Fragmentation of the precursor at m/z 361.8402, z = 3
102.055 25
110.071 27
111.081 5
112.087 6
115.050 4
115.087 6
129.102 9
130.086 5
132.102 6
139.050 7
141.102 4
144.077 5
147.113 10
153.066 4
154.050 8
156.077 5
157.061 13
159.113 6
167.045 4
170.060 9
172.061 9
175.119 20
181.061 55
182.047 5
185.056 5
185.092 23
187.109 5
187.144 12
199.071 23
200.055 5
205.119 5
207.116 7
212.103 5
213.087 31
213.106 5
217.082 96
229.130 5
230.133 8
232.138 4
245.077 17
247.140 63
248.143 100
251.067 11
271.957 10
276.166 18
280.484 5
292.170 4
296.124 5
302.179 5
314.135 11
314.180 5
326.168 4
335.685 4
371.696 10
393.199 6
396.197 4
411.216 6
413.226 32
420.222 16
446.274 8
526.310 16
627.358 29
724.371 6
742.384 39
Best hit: DEPDTLHTR, 99%
Modified residues: none | Calculated mass: 1082.4993 Da | Share of listed intensity explained: 42% | Measured neutral mass: 1082.499 Da | Specificity: one end was not made by the enzyme | Residues the ladder does not order: D1-E2
Peak labels: 102.06 is E immonium; 110.07 is H immonium; 112.09 is R-17 immonium; 175.12 is y1; 207.12 is y3^2; 217.08 is a2; 245.08 is b2; 276.17 is y2; 280.48 is y7^3; 314.14 is a3; 314.18 is y5^2; 371.70 is y6^2; 396.20 is y3-17; 411.22 is y7-18^2; 413.23 is y3; 420.22 is y7^2; 526.31 is y4; 627.36 is y5; 724.37 is y6-18; 742.38 is y6

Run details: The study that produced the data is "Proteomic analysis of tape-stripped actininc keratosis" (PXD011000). Organism(s): Homo sapiens. Sample conditions: material: skin stratum corneum (tape strip); clinical group: normal skin. Peptides were generated by digestion with trypsin. Fragmentation: HCD; instrument: Q Exactive.